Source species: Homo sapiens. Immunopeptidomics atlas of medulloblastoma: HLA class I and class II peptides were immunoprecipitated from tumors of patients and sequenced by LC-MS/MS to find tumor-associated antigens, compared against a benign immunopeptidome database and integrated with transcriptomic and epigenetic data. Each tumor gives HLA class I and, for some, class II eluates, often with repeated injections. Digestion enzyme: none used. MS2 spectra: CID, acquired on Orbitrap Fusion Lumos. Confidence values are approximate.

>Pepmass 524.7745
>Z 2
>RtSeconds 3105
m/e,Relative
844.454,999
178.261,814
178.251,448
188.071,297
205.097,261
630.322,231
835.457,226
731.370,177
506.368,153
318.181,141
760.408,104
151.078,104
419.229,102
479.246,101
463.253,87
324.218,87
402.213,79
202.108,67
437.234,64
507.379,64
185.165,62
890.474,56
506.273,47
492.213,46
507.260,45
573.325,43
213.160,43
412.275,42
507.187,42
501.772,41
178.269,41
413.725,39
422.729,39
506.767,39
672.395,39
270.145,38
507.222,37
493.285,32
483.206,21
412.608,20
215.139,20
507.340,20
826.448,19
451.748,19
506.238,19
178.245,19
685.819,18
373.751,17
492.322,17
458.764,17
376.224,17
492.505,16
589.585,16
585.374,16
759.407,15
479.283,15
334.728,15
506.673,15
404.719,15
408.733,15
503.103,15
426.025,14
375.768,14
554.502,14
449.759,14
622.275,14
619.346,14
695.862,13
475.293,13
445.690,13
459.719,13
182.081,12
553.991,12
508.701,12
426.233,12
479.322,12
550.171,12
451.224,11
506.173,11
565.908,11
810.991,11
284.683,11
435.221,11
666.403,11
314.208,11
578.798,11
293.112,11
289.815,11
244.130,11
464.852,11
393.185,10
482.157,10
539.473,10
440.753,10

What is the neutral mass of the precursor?
The m/z less the proton mass (1.00728), all multiplied by 2, is 1047.534 Da.

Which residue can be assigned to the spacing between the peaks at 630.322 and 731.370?
Measured gap 101.048 versus residue mass 101.048: a match to threonine (T).

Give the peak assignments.
y1 +W (205.097), y2 +L (318.181), y3 +T (419.229), y5 +TV (619.346), y7 +DR (890.474), b6 (630.322), b7 +T (731.370), b8 +L (844.454), b8^2 (422.729), b8-H2O (826.448), b8-H2O^2 (413.725), int. VTL (314.208)

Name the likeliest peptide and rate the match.
SADRTVTLW (99%)

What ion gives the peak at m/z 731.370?
The ion observed at m/z 731.370 is b7. It represents the first 7 residues (SADRTVT), charge 1+.

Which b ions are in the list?
b6, b7 and b8.

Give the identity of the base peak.
The peak at m/z 844.454 is the ion b8, which here means the first 8 residues (SADRTVTL), charge 1+.

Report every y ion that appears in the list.
y1, y2, y3, y5 and y7.